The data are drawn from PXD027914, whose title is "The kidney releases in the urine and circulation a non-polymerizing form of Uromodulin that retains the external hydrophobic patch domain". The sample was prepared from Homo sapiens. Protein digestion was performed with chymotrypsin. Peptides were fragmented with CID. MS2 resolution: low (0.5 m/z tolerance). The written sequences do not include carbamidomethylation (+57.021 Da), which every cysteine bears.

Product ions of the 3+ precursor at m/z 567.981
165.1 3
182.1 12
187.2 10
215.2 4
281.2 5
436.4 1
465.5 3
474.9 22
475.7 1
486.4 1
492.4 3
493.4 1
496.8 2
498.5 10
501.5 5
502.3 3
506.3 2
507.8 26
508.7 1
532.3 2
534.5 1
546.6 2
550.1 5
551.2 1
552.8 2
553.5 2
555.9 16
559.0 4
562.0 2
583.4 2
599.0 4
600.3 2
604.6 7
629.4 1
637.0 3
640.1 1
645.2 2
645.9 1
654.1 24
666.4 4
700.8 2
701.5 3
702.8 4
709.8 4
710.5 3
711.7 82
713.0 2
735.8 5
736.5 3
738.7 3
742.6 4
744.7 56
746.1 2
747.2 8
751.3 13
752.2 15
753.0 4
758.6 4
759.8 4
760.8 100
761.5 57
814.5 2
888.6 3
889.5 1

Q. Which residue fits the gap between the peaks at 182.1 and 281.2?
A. gap=99.1; residue=valine (V); residue mass=99.1

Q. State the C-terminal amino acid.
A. Tyrosine, written Y.

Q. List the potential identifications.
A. TISKAKGQPREPQVY
ID confidence: 0.99

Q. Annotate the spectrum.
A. 182.1 -> y1, 187.2 -> a2, 215.2 -> b2, 281.2 -> y2, 474.9 -> b13 3+, 501.5 -> b5, 507.8 -> b14 3+, 599.0 -> b11 2+, 637.0 -> y11 2+, 711.7 -> b13 2+, 744.7 -> y13 2+, 752.2 -> b14-H2O 2+, 760.8 -> b14 2+, 888.6 -> y7, 889.5 -> y7 13C

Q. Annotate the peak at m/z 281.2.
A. Peak m/z 281.2 -> y2: the last 2 residues (VY), charge 1+.

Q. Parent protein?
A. Immunoglobulin gamma-1 heavy chain (P0DOX5), residues 337 to 351 (not unique: other genes encoding it, 2).

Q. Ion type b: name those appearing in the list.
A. b2, b5, b11, b13 and b14.